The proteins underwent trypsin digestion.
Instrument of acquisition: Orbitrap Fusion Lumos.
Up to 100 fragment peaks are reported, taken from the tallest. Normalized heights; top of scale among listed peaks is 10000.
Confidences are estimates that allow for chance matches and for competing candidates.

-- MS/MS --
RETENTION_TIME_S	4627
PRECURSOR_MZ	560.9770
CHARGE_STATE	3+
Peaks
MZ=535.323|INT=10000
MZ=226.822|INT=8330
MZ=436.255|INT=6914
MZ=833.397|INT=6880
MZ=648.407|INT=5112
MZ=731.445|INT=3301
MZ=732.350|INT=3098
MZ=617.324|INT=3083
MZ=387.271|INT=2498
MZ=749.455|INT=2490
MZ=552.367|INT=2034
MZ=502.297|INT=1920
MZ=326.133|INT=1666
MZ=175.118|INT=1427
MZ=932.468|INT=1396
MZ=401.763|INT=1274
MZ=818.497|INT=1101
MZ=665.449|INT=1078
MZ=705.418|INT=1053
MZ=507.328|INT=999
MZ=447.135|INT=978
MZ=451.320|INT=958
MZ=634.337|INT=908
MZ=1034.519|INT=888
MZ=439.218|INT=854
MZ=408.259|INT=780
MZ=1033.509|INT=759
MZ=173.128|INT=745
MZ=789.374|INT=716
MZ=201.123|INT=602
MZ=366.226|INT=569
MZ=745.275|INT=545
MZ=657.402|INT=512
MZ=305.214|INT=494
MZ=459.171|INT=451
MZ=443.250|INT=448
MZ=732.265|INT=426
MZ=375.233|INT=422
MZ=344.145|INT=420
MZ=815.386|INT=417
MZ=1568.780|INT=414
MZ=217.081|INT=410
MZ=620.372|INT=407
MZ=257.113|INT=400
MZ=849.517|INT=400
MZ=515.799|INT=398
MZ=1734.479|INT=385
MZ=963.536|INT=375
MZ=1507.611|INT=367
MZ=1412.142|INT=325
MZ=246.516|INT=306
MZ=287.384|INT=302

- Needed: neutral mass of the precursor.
  M = (m/z − 1.00728) × 3 = 1679.909 Da.

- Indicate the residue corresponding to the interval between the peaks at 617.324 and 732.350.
  The residue mass of aspartate (D) is 115.027, which matches the gap of 115.026.

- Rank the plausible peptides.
  1. (tmtpro)-MVLTVTDDDLVR (prob. 0.99)

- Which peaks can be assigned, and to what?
  175.118 [y1]; 387.271 [y3]; 502.297 [y4]; 617.324 [y5]; 732.350 [y6]; 833.397 [y7]; 932.468 [y8]; 1033.509 [y9]; 436.255 [b1]; 535.323 [b2]; 648.407 [b3]; 749.455 [b4]; 815.386 [y7-18]; 731.445 [b4-18]; 408.259 [a1]; 507.328 [a2]; 173.128 [internal-TV-28]; 201.123 [internal-TV]; 217.081 [internal-TD]; 344.145 [internal-DDL]; 447.135 [internal-TDDD]; 459.171 [internal-DDDL]; 305.214 [cleaved tag]; 1034.519 [y9+i]

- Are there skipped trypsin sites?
  No site was missed.